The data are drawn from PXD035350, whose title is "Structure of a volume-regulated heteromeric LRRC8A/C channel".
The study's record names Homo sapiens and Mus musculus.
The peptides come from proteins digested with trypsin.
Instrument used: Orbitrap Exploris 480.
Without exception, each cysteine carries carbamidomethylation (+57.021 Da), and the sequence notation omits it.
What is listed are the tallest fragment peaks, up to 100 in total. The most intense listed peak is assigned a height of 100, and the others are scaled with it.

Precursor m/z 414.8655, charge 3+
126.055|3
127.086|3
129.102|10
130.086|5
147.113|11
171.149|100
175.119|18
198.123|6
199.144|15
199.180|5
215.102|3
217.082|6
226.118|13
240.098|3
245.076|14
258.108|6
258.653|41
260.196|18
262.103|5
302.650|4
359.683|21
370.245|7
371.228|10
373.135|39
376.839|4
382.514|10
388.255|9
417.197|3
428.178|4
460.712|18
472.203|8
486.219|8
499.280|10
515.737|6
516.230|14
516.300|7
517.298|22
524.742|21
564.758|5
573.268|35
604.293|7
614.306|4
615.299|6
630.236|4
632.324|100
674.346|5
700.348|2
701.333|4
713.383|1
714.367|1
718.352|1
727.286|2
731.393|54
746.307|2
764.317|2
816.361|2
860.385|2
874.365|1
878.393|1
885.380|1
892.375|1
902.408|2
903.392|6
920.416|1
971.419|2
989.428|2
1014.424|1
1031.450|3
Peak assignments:
* 175.119 = y1
* 516.300 = y4
* 258.653 = y4^2+
* 718.352 = y6
* 359.683 = y6^2+
* 417.197 = y7^2+
* 920.416 = y8
* 460.712 = y8^2+
* 524.742 = y9^2+
* 573.268 = y10^2+
* 382.514 = y10^3+
* 727.286 = b7
* 614.306 = y5-17
* 700.348 = y6-18
* 701.333 = y6-17
* 816.361 = y7-17
* 902.408 = y8-18
* 903.392 = y8-17
* 1031.450 = y9-17
* 515.737 = y9-18^2+
* 516.230 = y9-17^2+
* 564.758 = y10-17^2+
* 428.178 = int(PQSD)
* 630.236 = int(PQSDSD)
Assignment: PPQSDSDGQRR
Chance of being right: 0.99
Next best: none found
Mods: none | Elemental formula: C48H79N19O20 | Bonds covered: 7 of 10 | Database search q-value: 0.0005 | Neutral mass: 1241.575 Da | Cleavage: one end was not made by the enzyme | Residues the ladder does not order: S6-D7, G8-R10